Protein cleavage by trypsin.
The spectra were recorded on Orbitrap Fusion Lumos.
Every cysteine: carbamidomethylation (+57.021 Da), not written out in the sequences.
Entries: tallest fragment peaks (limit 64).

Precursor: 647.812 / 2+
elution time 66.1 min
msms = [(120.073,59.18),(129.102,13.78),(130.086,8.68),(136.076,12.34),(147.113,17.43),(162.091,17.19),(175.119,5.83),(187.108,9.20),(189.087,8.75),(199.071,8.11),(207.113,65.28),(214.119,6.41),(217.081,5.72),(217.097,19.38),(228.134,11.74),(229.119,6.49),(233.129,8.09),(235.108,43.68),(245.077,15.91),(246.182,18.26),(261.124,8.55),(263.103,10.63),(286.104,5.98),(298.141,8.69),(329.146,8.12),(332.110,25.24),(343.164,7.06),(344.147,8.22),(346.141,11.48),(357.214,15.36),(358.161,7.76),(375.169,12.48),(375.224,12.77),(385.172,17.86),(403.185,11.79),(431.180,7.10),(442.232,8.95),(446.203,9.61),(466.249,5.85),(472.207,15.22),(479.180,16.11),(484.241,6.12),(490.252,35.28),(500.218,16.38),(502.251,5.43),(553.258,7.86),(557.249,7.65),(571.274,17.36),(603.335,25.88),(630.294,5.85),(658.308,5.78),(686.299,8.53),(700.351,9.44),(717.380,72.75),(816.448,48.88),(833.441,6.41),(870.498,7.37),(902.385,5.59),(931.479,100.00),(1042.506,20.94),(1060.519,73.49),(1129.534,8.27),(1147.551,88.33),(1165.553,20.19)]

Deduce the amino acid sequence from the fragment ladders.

The precursor at m/z 647.812 with charge 2+ has a neutral mass of 1293.609 Da.

We read the y series from the C-terminus, starting from water plus a proton (19.018):
y1 147.113: +128.095 = K
y2 246.182: +99.069 = V
y3 375.224: +129.042 = E
y4 490.252: +115.028 = D
y5 603.335: +113.083 = L/I
y6 717.380: +114.045 = N
y7 816.448: +99.068 = V
y8 931.479: +115.031 = D
y9 1060.519: +129.040 = E
y10 1147.551: +87.032 = S
Step from the last y ion to MH+: 147.07 = F

b ions read from the N-terminal end; the starting point is a proton (1.007):
b2 235.108: +234.101 = a gap that fits A + Y, or F + S, or H + P (order open)
b4 479.180: +244.072 = a gap that fits D + E, or M(+15.99) + P (order open)

The match is the peptide FSEDVNLDEVK. Its calculated mass is 1293.609 Da. The mass differences alone cannot distinguish L from I.

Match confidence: 0.99
Explained peaks:
mz,ion
147.113,y1
246.182,y2
375.224,y3
490.252,y4
603.335,y5
717.380,y6
816.448,y7
931.479,y8
1060.519,y9
1147.551,y10
235.108,b2
479.180,b4
129.102,y1-H2O
130.086,y1-NH3
357.214,y3-H2O
700.351,y6-NH3
1042.506,y9-H2O
1129.534,y10-H2O
217.097,b2-H2O
346.141,b3-H2O
902.385,b8-H2O
207.113,a2
189.087,int(SE-CO)
199.071,int(SE-H2O)
214.119,int(VN)
217.081,int(SE)
228.134,int(NL)
229.119,int(LD)
245.077,int(ED)
329.146,int(DVN)
332.110,int(SED)
343.164,int(NLD)
344.147,int(EDV)
358.161,int(LDE)
431.180,int(SEDV)
442.232,int(DVNL)
472.207,int(NLDE)